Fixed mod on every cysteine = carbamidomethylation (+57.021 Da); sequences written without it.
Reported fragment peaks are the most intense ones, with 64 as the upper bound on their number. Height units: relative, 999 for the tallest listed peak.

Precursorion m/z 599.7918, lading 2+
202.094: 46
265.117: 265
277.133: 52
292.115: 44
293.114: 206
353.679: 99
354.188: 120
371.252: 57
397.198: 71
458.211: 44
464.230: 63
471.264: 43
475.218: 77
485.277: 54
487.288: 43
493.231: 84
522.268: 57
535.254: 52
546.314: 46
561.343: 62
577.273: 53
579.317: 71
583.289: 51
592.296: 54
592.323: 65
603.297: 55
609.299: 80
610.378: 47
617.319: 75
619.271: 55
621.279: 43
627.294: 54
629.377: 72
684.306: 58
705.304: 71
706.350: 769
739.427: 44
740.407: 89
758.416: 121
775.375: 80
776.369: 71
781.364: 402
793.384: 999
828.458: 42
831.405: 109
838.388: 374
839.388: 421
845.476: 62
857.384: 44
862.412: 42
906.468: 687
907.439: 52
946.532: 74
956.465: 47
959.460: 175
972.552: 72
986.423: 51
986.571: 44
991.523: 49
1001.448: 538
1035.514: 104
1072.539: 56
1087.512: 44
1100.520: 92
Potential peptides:
  YEISPSFAER 99%
Calculated monoisotopic mass: 1197.5666 Da; Precursor error: +2.0 ppm; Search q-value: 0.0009; Precursor neutral mass: 1197.569 Da; Order not shown by the fragments: F7-R10
Annotation: 522.268: y4; 609.299: y5; 706.350: y6; 353.679: y6^2; 793.384: y7; 397.198: y7^2; 906.468: y8; 1035.514: y9; 293.114: b2; 493.231: b4; 775.375: y7-18; 776.369: y7-17; 475.218: b4-18; 265.117: a2

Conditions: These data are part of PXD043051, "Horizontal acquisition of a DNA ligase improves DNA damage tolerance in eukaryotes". Sample from Adineta vaga. Cleavage enzyme: trypsin. The peptides were measured on timsTOF Pro.